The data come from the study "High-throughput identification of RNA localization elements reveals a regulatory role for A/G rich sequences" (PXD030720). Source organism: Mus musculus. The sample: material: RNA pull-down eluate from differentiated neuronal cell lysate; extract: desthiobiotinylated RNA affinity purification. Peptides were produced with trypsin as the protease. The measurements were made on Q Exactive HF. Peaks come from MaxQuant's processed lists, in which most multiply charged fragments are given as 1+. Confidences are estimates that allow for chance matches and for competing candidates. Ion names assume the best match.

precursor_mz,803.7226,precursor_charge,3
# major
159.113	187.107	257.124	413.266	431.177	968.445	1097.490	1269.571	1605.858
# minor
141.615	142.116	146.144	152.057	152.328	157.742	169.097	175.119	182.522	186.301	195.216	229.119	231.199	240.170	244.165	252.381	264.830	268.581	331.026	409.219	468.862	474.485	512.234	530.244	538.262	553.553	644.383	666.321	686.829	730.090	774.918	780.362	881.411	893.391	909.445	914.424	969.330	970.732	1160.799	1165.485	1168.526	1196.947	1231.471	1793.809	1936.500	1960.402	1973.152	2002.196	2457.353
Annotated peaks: 175.119 -> y1; 409.219 -> y3; 538.262 -> y4; 666.321 -> y5; 780.362 -> y6; 881.411 -> y7; 968.445 -> y8; 1097.490 -> y9; 1168.526 -> y10; 1269.571 -> y11; 187.107 -> b2; 431.177 -> b4; 530.244 -> b5; 914.424 -> b8; 169.097 -> b2-H2O; 512.234 -> b5-H2O; 159.113 -> a2; 229.119 -> internal-VE; 257.124 -> internal-QQ
Assignment: SVEDVQQQILTAESTNQEYAR (prob. 0.99)
Calculated mass: 2408.1456 Da | Error: +0.2 ppm | Share of listed intensity explained: 48% | Organism: Mus musculus | Order taken from the database: S1-V2, E3-D4, Y19-A20